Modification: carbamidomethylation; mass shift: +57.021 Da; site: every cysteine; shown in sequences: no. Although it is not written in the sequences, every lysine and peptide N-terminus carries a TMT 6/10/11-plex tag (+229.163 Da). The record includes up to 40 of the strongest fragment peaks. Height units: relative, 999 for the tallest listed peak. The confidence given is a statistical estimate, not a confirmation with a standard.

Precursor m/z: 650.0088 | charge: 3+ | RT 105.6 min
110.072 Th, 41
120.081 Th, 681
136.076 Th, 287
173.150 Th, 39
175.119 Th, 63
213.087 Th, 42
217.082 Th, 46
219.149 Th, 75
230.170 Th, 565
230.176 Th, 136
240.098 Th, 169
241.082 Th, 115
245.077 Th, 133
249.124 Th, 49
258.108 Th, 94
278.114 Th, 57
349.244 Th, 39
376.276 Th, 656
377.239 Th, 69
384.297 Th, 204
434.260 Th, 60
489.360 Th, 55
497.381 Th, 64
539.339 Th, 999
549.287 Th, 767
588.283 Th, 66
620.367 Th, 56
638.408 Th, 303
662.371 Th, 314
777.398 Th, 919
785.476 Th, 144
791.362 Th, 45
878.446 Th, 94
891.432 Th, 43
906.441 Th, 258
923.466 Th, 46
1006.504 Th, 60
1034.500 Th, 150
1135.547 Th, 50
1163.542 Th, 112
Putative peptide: FGDLDEQEFVYK
Probability: 0.99
Mods: only the fixed ones; Monoisotopic mass: 1947.0031 Da; Precursor mass error: +0.7 ppm; Matched intensity: 85%; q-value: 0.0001; Order taken from the database: none
Labelled peaks:
539.34,y2
777.40,b5
549.29,b3
120.08,imm(F)
376.28,y1
230.17,whole tag
662.37,b4
638.41,y3
136.08,imm(Y)
906.44,b6
240.10,int EQ-H2O
1034.50,b7
785.48,y4
245.08,int DE
1163.54,b8
258.11,int EQ
878.45,a6
377.24,b1
434.26,b2
1006.50,a7
1135.55,a8
217.08,int DE-CO
349.24,a1

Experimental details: Taxon: Homo sapiens. The digest was prepared with trypsin. Run on Q Exactive HF, fragmented with HCD.